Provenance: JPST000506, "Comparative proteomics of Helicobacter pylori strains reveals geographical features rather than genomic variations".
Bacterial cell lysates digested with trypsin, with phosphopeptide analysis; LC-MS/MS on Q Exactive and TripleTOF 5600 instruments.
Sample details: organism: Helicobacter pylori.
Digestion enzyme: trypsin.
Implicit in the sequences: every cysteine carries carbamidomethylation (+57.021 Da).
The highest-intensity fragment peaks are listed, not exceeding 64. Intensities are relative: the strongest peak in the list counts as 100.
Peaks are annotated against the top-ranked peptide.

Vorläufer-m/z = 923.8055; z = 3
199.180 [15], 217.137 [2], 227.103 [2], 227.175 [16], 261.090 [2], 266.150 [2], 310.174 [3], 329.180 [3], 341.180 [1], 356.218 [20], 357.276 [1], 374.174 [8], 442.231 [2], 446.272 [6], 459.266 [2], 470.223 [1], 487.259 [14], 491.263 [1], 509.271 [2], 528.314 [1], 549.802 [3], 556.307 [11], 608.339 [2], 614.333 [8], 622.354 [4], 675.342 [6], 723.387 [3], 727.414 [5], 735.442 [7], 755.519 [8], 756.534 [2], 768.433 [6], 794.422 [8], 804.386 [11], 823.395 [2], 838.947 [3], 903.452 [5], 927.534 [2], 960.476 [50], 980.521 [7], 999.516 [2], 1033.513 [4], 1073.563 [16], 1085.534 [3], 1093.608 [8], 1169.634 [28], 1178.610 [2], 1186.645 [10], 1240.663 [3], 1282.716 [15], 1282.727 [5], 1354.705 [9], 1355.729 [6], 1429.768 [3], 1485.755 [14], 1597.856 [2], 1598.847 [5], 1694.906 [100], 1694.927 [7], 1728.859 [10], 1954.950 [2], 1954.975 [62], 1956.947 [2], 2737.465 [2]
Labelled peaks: 199.180 -> a2, 227.175 -> b2, 310.174 -> y2, 329.180 -> int(ISQ), 356.218 -> b3, 374.174 -> int(LEM), 459.266 -> a4, 470.223 -> int(PESGV), 487.259 -> b4, 723.387 -> y5, 794.422 -> y6, 980.521 -> y8, 1033.513 -> y18-17^2, 1085.534 -> y19^2, 1093.608 -> y9, 1240.663 -> y10, 1354.705 -> y11, 1485.755 -> y12, 1728.859 -> y15, 1954.975 -> y17
Putative peptide: LLEMISQPESGVMNFLSVAHYLYK - 0.99
Modified residues: none
Calculated monoisotopic mass: 2768.3917 Da
Share of listed intensity explained: 37%
Neutral mass: 2768.395 Da